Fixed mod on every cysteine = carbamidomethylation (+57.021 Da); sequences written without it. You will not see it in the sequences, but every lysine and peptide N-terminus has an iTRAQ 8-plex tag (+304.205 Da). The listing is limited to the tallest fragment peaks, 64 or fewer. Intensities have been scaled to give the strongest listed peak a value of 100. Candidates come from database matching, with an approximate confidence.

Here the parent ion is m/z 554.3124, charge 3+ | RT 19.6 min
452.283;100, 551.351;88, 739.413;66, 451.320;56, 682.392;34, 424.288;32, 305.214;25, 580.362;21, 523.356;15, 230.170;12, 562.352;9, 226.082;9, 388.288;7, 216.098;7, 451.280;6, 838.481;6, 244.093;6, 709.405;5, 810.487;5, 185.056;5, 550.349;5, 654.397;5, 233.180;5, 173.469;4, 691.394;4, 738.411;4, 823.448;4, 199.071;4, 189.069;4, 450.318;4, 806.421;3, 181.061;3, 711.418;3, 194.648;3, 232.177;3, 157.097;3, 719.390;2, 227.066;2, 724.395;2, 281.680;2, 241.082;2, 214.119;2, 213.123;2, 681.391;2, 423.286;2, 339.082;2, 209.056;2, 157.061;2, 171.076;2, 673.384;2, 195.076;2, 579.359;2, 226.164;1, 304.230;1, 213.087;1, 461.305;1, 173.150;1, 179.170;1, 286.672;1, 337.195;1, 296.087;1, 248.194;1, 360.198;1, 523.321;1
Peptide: FASNLQNMK
Confidence: 45%
Runners-up: RNYSQEQK [5%]
Assigned peaks (best match): y1 at 451.320 | y1++ at 226.164 | b1 at 452.283 | b2 at 523.321 | b4 at 724.395 | a1 at 424.288 | whole tag at 305.214

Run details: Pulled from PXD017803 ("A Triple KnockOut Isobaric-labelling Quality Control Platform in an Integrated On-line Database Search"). Organism: Saccharomyces cerevisiae. The enzyme used for digestion was trypsin. The peptide ions were fragmented by HCD.